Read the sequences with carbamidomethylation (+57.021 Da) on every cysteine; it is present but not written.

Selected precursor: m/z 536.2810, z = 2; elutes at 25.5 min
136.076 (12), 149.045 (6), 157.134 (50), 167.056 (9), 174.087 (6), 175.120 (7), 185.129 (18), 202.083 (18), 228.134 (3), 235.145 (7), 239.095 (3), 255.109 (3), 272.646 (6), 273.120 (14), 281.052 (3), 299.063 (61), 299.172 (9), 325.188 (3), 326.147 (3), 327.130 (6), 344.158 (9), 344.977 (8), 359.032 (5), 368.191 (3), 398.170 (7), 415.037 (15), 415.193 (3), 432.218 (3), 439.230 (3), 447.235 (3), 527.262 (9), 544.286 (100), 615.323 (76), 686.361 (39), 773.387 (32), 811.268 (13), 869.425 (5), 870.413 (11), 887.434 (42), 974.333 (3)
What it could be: {"AINSAAPTGGGR": "99%"}
Elemental formula: C43H74N16O16; Matched intensity: 74%; Backbone bonds with an ion: 7 of 11; Organism: Homo sapiens; Measured neutral mass: 1070.547 Da; Order taken from the database: A1-I2, T8-G11
Fragment ions: 157.134 = a2, 174.087 = internal NS-CO, 175.120 = y1, 185.129 = b2, 202.083 = internal NS, 228.134 = internal IN, 255.109 = internal NSA-H2O, 272.646 = y6++, 273.120 = internal NSA, 299.172 = b3, 344.158 = internal NSAA, 368.191 = b4-H2O, 439.230 = b5-H2O, 447.235 = y5, 527.262 = y6-NH3, 544.286 = y6, 615.323 = y7, 686.361 = y8, 773.387 = y9, 869.425 = y10-H2O, 870.413 = y10-NH3, 887.434 = y10

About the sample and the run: Sample organism: Homo sapiens. Spectra were acquired by HCD fragmentation.